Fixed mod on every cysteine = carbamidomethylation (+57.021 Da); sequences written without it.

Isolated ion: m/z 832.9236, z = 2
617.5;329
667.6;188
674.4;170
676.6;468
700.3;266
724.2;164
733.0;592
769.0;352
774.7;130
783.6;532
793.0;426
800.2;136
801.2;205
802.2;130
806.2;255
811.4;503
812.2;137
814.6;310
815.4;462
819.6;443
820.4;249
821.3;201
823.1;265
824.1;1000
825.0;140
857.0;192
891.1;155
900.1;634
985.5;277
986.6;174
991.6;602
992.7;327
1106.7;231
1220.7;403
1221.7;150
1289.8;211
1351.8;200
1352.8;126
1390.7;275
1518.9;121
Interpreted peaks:
* 617.5 = y5
* 674.4 = b6
* 676.6 = y12 2+
* 733.0 = y13 2+
* 774.7 = y14-H2O 2+
* 783.6 = y14 2+
* 819.6 = y7
* 820.4 = y7 M+1
* 824.1 = p-H2O 2+
* 991.6 = y9
* 992.7 = y9 M+1
* 1106.7 = y10
* 1220.7 = y11
* 1221.7 = y11 M+1
* 1351.8 = y12
* 1352.8 = y12 M+1
* 1390.7 = b13
* 1518.9 = b14
Candidate: VTIMNDGDSDKLTKK
Chance of being right: 99%
Close rivals: nothing close
Modified residues: none; Calculated monoisotopic mass: 1663.8451 Da; Error: -7.5 ppm; Intensity explained: 52%; Bonds covered: 10 of 14; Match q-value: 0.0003; Order taken from the database: G7-D8, S9-D10, K11-T13

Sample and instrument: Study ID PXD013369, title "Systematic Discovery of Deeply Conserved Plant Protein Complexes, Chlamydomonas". The sample originates from Chlamydomonas reinhardtii. Co-fractionation mass spectrometry (CF-MS) of Chlamydomonas reinhardtii native protein extracts, used to find conserved plant protein complexes. Whole-organism extract of strain UTEX 90 was separated by size exclusion and by ion exchange chromatography. An attempted nuclear extract of the cell-wall-less strain UTEX 2337 was separated by size exclusion. Each fraction was analysed by LC-MS/MS. The sample: run type: fraction series; strain: UTEX 2337 (cell wall-less); material: whole cells; extract: nuclear extract (CelLytic PN kit); method: size exclusion fractionation (BioSep-SEC-s4000), Orbitrap Fusion; fraction: 34. Protease for the digest: trypsin. Low-resolution MS/MS; allow 0.5 m/z on fragment masses.